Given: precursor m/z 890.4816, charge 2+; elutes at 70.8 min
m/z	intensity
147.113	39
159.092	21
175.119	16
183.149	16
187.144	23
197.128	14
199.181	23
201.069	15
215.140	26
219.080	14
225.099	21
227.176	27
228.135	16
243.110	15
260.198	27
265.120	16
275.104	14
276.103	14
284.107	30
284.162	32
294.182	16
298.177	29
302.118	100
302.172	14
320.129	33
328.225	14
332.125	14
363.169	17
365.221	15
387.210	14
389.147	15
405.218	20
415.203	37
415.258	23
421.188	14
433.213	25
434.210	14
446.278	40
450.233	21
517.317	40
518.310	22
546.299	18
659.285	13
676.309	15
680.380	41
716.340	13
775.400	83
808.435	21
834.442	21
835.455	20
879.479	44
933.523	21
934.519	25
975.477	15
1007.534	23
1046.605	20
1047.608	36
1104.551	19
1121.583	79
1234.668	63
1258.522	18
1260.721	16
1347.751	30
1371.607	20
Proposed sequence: MSTLLINQAQYAWLK
Assignment confidence: 0.99
Molecular formula: C82H130N20O22S; Explained intensity: 62%; Backbone bonds with an ion: 13 of 14; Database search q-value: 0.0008; Protein match: Alpha-aminoadipic semialdehyde dehydrogenase (ALDH7A1, A0A6J2DXX1); Taxon: Zalophus californianus; Neutral mass: 1778.949 Da; Peptide ends: one end was not made by the enzyme
Annotation:
147.113  y1
159.092  W immonium
187.144  TL-CO internal
197.128  TL-H2O internal
199.181  LL-CO internal
201.069  b2-H2O
215.140  TL internal
219.080  b2
227.176  LL internal
228.135  IN internal
243.110  NQ internal
260.198  y2
284.162  STL-H2O internal
302.118  b3-H2O
302.172  STL internal
320.129  b3
328.225  TLL internal
363.169  AQY internal
405.218  a4
415.203  b4-H2O
415.258  STLL internal
421.188  YAW internal
433.213  b4
446.278  y3
517.317  y4
546.299  b5
680.380  y5
808.435  y6
879.479  y7
1007.534  y8
1104.551  y9-NH3
1121.583  y9
1234.668  y10
1347.751  y11

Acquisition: Organism of origin: Zalophus californianus. Experimental condition: material: cerebrospinal fluid; setting: stranded animals in rehabilitation, collected post-mortem. Digestion was done with trypsin. The instrument used was Orbitrap Fusion Lumos.